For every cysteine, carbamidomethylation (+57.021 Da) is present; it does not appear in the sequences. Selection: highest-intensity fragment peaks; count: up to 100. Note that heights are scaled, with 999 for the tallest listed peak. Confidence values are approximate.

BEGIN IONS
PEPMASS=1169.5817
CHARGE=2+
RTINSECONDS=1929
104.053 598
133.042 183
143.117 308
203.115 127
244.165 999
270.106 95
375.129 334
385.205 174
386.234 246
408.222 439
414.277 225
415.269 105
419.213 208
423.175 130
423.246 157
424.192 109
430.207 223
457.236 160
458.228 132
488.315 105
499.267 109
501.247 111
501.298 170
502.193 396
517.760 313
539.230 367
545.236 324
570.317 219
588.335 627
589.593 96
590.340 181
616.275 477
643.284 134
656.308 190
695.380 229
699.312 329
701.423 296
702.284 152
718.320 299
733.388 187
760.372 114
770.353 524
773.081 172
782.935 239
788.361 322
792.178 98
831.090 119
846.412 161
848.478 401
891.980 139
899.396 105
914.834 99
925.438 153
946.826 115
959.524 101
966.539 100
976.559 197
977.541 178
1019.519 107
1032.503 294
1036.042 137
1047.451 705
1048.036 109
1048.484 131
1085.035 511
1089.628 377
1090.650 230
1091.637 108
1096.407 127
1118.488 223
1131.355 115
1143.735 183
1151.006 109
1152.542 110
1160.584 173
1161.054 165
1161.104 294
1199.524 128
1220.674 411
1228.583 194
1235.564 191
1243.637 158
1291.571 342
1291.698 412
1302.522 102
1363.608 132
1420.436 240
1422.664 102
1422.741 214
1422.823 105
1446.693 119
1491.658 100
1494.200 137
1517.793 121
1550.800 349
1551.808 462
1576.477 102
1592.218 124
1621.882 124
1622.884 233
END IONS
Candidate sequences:
- VAMQDATAQMAMLQFISSGLPK (prob. 99%)
Mods: none; Molecular formula: C101H168N26O31S3; Theoretical neutral mass: 2337.1531 Da; Error: -1.8 ppm; Order not shown by the fragments: V1-Q4, T7-A8, G19-L20, P21-K22
Marked peaks: 244.165 y_2, 1047.451 b_10, 588.335 y_6, 104.053 imm(M), 770.353 b_8-H2O, 616.275 b_6, 1551.808 y_14 13C, 1291.698 y_12, 1220.674 y_11, 848.478 y_8, 1089.628 y_10, 1550.800 y_14, 375.129 internal-MQD, 699.312 b_7-H2O, 545.236 b_5, 788.361 b_8, 143.117 a_2, 701.423 y_7, 414.277 y_4, 1118.488 b_11, 430.207 b_4, 570.317 y_6-H2O, 1422.741 y_13, 976.559 y_9, 1160.584 p-H2O^2, 501.298 y_5, 1161.054 p-NH3^2, 899.396 b_9-NH3, 959.524 y_9-NH3

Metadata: The material is from Equus caballus. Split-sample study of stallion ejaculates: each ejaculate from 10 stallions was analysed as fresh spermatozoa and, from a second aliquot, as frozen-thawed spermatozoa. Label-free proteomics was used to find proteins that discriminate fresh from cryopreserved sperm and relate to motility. Sample conditions: material: spermatozoa; method: reversed-phase UHPLC, positive ESI, Q-TOF, auto MS/MS, label-free. Protein digestion was performed with trypsin. The method of fragmentation was CID.